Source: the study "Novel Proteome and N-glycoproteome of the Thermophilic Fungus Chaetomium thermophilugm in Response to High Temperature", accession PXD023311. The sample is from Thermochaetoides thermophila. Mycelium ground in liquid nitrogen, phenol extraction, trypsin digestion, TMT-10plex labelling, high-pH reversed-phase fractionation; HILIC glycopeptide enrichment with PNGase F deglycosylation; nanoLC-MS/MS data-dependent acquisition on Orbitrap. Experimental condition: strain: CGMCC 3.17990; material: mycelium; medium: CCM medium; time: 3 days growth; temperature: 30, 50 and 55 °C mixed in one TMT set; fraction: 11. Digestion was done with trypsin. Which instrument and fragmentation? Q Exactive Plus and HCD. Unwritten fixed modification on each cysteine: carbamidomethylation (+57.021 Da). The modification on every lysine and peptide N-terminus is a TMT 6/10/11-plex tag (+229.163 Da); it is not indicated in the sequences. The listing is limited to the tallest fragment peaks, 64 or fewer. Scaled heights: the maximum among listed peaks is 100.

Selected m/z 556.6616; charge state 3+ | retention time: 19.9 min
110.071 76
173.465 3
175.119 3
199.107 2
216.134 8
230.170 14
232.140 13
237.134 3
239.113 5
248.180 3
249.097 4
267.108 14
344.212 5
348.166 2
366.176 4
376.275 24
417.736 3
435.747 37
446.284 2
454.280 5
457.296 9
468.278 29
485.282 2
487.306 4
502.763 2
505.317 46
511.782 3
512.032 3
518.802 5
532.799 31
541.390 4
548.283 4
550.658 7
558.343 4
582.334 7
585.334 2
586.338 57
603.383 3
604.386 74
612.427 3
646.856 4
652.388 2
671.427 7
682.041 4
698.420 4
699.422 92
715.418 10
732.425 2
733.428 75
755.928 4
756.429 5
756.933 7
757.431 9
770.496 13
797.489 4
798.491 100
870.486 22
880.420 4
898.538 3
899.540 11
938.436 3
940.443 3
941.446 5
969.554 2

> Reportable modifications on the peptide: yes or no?
No, nothing to report.

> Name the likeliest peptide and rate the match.
NLELVHEVEK (99%)

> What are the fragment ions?
y1 376.275 | y2 505.317 | y3 604.386 | y4 733.428 | y5 870.486 | y5++ 435.747 | y6 969.554 | y6++ 485.282 | b1 344.212 | b2 457.296 | b3 586.338 | b4 699.422 | b5 798.491 | b6++ 468.278 | b7++ 532.799 | b8++ 582.334 | b9++ 646.856 | y2-H2O 487.306 | y4-H2O 715.418 | a3 558.343 | a4 671.427 | a5 770.496 | precursor-H2O+++ 550.658 | internal VH 237.134 | internal HE-CO 239.113 | internal HE-H2O 249.097 | internal HE 267.108 | internal VHE-H2O 348.166 | internal VHE 366.176 | Imm-H 110.071 | intact tag 230.170

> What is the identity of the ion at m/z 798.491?
The ion observed at m/z 798.491 is b5. It represents the first 5 residues (NLELV), charge 1+.

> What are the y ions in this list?
y1, y2, y3, y4, y5 and y6.